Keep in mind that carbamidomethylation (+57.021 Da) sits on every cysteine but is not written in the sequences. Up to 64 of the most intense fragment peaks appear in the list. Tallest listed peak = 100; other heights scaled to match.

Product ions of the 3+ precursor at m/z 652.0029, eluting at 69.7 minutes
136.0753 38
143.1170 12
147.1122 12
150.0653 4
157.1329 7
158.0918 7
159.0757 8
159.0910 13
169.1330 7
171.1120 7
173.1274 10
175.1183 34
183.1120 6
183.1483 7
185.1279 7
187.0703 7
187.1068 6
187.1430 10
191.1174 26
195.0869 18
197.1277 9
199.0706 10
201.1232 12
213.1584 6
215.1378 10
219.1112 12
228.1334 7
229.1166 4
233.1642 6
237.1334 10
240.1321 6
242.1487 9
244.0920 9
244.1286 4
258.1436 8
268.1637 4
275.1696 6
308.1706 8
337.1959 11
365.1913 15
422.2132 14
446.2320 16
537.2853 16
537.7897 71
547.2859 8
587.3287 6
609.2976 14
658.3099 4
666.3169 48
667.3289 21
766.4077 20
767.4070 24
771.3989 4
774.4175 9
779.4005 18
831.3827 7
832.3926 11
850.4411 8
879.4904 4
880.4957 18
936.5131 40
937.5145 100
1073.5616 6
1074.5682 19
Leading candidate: AFGEGITLVDTALGYGNQK
Match probability: 0.90
Chemical formula: C87H136N22O29
Mass error: +1.3 ppm
Intensity explained: 27%
Species: Phaeodactylum tricornutum
Neutral mass: 1952.987 Da
Fragment annotation: 136.08: imm Y | 147.11: y1 | 191.12: a2 | 219.11: b2 | 242.15: int. ALG | 244.09: int. GEG | 258.14: y2-17 | 275.17: y2 | 446.23: y4 | 609.30: y5 | 658.31: b7-18 | 666.32: y6 | 766.41: y15-18^2+ | 771.40: b8-18 | 779.40: y7 | 850.44: y8

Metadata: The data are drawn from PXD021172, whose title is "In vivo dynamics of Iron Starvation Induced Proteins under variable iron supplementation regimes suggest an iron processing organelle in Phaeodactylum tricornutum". Sample: Phaeodactylum tricornutum. Conditions of this sample: material: cells. The proteins were cleaved with trypsin. The mass spectrometer used for acquisition was Q Exactive Plus.